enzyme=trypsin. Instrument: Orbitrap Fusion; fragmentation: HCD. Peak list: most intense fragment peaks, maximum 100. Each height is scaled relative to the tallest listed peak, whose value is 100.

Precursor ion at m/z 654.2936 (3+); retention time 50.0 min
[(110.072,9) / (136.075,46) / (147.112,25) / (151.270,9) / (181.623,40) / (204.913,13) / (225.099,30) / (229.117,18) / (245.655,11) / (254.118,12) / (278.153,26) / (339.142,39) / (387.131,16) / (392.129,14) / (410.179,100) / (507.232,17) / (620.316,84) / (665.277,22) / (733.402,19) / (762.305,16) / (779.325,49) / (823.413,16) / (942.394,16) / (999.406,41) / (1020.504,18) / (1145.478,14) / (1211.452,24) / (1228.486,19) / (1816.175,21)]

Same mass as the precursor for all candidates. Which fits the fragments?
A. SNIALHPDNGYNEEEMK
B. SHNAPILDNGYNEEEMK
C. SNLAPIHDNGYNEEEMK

Result: B, SHNAPILDNGYNEEEMK. The matched b and y ions number 8 for A, 14 for B and 8 for C.

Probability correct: 99%
Peak labels:
immonium H: 110.072
immonium Y: 136.075
y1: 147.112
b2: 225.099
int(LD): 229.117
b5^2: 254.118
y2: 278.153
b3: 339.142
b4: 410.179
b5: 507.232
b6: 620.316
y5: 665.277
b7: 733.402
y6-NH3: 762.305
y6: 779.325
y7: 942.394
y8: 999.406
y10-NH3: 1211.452
y10: 1228.486